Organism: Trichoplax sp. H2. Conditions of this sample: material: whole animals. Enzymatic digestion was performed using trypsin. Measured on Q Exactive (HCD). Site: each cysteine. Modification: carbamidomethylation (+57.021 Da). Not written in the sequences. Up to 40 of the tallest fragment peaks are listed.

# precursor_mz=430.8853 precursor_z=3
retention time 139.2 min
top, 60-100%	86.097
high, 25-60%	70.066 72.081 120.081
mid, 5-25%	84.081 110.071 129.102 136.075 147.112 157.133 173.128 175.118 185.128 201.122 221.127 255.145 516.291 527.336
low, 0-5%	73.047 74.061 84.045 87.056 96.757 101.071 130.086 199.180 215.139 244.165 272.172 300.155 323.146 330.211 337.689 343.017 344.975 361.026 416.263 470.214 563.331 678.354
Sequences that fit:
1. GHQFPAAFM[Oxidation]IR (confidence 90%)
PTMs: oxidation on M9
Monoisotopic mass: 1289.6339 Da
Bonds covered: 3 of 10
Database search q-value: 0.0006
Measured neutral mass: 1289.634 Da
Identified fragments: {"Imm-P": 70.07, "Imm-Q-17": 84.05, "Imm-L/I": 86.10, "Imm-Q": 101.07, "Imm-H": 110.07, "Imm-F": 120.08, "y(1)": 175.12, "b(3)": 323.15, "b(4)": 470.21}